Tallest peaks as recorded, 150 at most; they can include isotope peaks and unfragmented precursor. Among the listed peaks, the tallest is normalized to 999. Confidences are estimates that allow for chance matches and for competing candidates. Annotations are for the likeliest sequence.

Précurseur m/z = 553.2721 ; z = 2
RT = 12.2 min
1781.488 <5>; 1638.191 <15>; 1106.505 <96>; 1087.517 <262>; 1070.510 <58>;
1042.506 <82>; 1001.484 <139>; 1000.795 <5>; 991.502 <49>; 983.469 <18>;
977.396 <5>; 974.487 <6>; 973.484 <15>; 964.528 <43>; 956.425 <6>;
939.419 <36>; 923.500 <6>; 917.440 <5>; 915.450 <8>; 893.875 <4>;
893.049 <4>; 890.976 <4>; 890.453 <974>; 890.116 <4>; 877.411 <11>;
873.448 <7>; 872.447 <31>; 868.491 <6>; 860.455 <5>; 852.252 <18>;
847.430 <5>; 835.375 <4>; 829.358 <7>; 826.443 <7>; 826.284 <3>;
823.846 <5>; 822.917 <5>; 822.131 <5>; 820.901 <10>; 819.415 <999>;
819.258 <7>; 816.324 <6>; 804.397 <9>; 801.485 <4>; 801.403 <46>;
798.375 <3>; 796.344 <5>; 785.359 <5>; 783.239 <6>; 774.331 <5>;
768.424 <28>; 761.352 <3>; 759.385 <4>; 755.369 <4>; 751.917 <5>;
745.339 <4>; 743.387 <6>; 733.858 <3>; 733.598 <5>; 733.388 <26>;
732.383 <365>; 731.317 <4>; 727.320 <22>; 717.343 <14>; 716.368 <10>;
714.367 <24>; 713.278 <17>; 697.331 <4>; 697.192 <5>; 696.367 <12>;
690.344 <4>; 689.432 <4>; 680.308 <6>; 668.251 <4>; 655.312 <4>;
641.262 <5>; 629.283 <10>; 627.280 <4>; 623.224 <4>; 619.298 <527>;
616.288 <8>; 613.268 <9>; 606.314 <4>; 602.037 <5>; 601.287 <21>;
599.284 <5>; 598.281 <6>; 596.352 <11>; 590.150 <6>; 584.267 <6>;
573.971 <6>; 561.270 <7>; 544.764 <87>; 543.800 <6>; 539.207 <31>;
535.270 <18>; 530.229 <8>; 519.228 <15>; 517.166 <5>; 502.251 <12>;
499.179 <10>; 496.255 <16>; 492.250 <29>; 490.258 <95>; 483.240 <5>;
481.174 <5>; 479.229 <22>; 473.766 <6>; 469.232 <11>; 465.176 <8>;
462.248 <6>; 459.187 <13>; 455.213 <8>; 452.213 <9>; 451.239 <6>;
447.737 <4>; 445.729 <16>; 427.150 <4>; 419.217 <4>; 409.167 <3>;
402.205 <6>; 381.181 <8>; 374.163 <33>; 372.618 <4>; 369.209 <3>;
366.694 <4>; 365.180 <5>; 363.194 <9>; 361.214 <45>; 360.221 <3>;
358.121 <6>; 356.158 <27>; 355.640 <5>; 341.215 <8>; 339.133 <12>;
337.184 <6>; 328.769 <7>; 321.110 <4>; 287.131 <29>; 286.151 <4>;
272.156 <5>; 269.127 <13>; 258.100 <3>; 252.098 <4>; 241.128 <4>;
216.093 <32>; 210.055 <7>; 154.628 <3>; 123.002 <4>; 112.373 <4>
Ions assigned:
ion	m/z
y_3	361.21
y_4	490.26
y_5	619.30
y_6	732.38
y_6++	366.69
y_7	819.42
y_8	890.45
y_8++	445.73
y_9	991.50
y_9++	496.26
b_2	216.09
b_3	287.13
b_4	374.16
b_6	616.29
b_7	745.34
y_5-H2O	601.29
y_6-H2O	714.37
y_7-H2O	801.40
y_8-H2O	872.45
y_9-H2O	973.48
b_3-H2O	269.13
b_4-H2O	356.16
b_5-H2O	469.23
b_6-H2O	598.28
b_7-H2O	727.32
prec-NH3++	544.76
int(ASI)	272.16
b_6-H2O 13C	599.28
y_6 13C	733.39
y_8-H2O 13C	873.45
y_9-H2O 13C	974.49
Peptide candidates:
1. NTASIEESVR, probability 0.99
Formula: C44H76N14O19
Calculated monoisotopic mass: 1104.5411 Da
Share of listed intensity explained: 70%
Backbone bonds with an ion: 7 of 9
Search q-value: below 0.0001
From protein: NAD-dependent epimerase/dehydratase domain-containing protein (PDIGIT_LOCUS12182, A0A9W4URJ1)
Position in protein: 132-141
Neutral mass: 1104.530 Da

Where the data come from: This one is from Periconia digitata. Recorded for this sample: strain: Y3 (CNCM I-4278); material: mycelium. The digestion used trypsin. Analysis was carried out on timsTOF Pro.